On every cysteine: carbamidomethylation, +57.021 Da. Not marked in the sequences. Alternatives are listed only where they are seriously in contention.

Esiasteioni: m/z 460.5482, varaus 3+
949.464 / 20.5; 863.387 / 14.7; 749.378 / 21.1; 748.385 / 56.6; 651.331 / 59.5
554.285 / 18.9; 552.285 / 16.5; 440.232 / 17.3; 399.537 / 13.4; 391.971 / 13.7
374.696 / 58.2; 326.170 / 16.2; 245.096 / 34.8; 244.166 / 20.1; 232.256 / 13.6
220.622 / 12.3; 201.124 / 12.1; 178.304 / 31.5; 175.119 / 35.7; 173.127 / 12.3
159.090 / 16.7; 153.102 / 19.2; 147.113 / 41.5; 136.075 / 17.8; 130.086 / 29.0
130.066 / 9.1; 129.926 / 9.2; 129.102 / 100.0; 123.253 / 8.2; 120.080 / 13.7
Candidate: PM(ox)WSNPPNHGAR
ID confidence: near certain, 98%
Modifications: oxidation on M2 | Chemical formula: C59H86N20O17S | Calculated mass: 1378.6201 Da | Precursor error: +2.0 ppm | Bonds covered: 7 of 11 | Measured neutral mass: 1378.623 Da
Fragment ions: {"y1": 175.119, "y4": 440.232, "y4 2+": 220.622, "y5": 554.285, "y6": 651.331, "y6 2+": 326.170, "y7": 748.385, "y7 2+": 374.696, "y9": 949.464, "b2": 245.096, "imm(W)": 159.090}

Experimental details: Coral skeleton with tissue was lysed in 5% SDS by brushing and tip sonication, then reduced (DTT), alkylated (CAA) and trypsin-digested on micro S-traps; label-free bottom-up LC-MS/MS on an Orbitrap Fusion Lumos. Experimental condition: organism: Meandrina meandrites; material: coral nubbin (tissue with skeleton). Proteins were subjected to digestion with trypsin. These spectra were measured on Orbitrap Fusion Lumos.